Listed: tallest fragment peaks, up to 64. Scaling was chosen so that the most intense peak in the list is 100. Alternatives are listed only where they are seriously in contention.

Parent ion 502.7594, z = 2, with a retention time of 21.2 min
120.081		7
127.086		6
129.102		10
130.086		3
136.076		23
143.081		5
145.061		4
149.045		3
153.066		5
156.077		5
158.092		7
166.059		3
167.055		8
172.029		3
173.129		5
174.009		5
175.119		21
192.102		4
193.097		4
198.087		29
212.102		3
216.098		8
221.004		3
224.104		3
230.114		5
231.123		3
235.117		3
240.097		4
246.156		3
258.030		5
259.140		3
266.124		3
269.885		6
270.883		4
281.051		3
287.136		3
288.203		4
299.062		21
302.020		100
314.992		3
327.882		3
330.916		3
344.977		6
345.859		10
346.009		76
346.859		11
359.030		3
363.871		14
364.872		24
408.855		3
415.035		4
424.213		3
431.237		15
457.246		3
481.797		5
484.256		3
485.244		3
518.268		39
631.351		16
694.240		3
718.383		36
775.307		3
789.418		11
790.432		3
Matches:
1. GSAASLSGAGAR [99%]
Mods: none | Chemical formula: C39H69N15O16 | Calculated mass: 1003.5047 Da | Precursor error: -0.4 ppm | Bond coverage: 8 of 11 | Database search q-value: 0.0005 | Protein match: Adenosylhomocysteinase (ahcY, A0A918UQD8) | Location: 233-244 | Protein's organism: Echinicola pacifica | Stretches of unproven order: G1-S2, G8-G10
Assignments: 145.061 [b_2]; 158.092 [y_1-NH3]; 175.119 [y_1]; 198.087 [b_3-H2O]; 212.102 [int SAA-H2O]; 216.098 [b_3]; 230.114 [int SAA]; 246.156 [y_2]; 259.140 [a_4]; 287.136 [b_4]; 431.237 [y_5]; 518.268 [y_6]; 631.351 [y_7]; 718.383 [y_8]; 789.418 [y_9]

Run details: Proteins were subjected to digestion with trypsin.